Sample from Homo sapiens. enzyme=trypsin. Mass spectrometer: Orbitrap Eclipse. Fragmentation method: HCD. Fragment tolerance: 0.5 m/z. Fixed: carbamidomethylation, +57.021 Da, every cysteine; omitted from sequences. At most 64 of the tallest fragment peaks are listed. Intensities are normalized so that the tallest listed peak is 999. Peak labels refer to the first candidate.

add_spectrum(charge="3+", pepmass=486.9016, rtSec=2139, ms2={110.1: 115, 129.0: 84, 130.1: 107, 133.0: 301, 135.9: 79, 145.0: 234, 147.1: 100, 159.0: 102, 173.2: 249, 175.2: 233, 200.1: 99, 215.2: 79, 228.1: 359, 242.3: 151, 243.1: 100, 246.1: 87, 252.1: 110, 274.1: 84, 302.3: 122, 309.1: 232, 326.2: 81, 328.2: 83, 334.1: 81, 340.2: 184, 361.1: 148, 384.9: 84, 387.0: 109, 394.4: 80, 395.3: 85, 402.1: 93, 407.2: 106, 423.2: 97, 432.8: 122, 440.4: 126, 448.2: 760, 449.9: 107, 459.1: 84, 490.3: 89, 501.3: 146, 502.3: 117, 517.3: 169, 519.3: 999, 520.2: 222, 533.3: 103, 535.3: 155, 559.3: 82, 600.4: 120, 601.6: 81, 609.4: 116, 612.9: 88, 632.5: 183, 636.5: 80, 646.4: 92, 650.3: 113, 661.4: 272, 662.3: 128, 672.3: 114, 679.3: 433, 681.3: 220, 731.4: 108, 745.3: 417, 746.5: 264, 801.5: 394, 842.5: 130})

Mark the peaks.
y1 +R: 175.2
y2 +W: 361.1
y3 +S: 448.2
y4 +A: 519.3
y5 +C: 679.3
b3 +GNH: 309.1
b5 +II: 535.3
b5-H2O: 517.3
b7++ or y5++: 340.2
immonium H: 110.1
immonium W: 159.0
y4 isotope: 520.2

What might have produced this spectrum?
GNHIISGTCASWR (prob. 99%)

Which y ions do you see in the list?
y1, y2, y3, y4 and y5.

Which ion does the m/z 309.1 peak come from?
That's b3 at m/z 309.1, in other words the first 3 residues (GNH), charge 1+.

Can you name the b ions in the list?
b3 and b5.

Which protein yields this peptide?
Thioredoxin-interacting protein (TXNIP, Q9H3M7), residues 239 to 251.